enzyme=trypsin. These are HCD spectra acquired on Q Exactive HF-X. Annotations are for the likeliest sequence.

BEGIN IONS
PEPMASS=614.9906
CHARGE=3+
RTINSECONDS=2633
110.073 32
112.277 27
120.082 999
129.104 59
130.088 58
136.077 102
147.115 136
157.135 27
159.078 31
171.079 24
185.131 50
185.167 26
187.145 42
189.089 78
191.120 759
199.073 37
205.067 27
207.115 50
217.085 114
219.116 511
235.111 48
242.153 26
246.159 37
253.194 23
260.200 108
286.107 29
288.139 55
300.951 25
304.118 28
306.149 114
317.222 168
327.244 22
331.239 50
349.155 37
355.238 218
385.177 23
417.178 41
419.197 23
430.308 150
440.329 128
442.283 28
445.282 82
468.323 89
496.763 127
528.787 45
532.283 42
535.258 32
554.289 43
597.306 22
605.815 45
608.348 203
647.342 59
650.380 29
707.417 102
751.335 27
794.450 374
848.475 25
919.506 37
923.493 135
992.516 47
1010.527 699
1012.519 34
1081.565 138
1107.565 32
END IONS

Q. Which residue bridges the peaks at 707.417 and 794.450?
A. Between the peaks lies a gap of 87.033, matching serine (S), for which the residue mass is 87.032.

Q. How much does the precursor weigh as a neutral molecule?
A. 1841.950 Da; that is (m/z − 1.00728) times 3.

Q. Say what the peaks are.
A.
147.115,y1 +K
260.200,y2 +I
331.239,y3 +A
445.282,y4 +N
608.348,y5 +Y
707.417,y6 +V
794.450,y7 +S
923.493,y8 +E
1010.527,y9 +S
1081.565,y10 +A
217.085,b2 +DT
129.104,y1-H2O
130.088,y1-NH3
992.516,y9-H2O
496.763,y9-H2O^2
532.283,y10-H2O^2
605.815,y11-H2O^2
199.073,b2-H2O
189.089,a2
157.135,internal AI-CO
159.078,internal AS
185.131,internal AI
191.120,internal FA-CO
219.116,internal FA
286.107,internal SES-H2O
288.139,internal FAS-H2O
304.118,internal SES
306.149,internal FAS
349.155,internal YNA
120.082,imm F
136.077,imm Y

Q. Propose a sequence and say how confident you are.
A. {"DTKNRFASESVYNAIK": "99%"}

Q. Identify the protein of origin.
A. Aldehyde-alcohol dehydrogenase (adhE, A0AB35G039, Leuconostoc gelidum), residues 87 to 102.

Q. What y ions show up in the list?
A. y1, y2, y3, y4, y5, y6, y7, y8, y9 and y10.

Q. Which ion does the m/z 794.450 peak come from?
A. Peak at m/z 794.450, assigned y7: the last 7 residues (SVYNAIK), charge 1+.

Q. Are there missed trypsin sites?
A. The chain stayed uncut after K3 and R5, which makes 2.